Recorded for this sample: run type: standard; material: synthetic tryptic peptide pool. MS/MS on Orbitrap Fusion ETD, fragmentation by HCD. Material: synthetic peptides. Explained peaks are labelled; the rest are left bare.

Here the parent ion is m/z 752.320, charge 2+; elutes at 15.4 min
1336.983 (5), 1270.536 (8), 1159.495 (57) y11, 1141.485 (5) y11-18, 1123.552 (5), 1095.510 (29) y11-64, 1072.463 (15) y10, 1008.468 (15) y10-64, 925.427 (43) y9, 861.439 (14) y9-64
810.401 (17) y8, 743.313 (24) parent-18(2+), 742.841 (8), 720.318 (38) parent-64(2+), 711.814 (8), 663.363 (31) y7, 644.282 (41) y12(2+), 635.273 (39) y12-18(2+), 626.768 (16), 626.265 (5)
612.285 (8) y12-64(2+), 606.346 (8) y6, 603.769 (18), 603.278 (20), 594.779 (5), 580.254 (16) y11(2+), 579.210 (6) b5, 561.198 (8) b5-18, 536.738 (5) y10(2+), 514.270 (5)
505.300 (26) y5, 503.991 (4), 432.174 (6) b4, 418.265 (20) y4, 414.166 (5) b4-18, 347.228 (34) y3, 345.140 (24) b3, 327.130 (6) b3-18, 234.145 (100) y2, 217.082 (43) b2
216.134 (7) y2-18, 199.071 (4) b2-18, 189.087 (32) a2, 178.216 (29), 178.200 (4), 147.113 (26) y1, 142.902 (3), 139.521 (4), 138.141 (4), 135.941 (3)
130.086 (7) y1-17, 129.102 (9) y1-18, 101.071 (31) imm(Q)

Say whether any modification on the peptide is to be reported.
Yes, record oxidation on M5 and oxidation on M7.

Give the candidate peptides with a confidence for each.
  SEQSM(+15.99)DM(+15.99)GTSALSK, probability 99%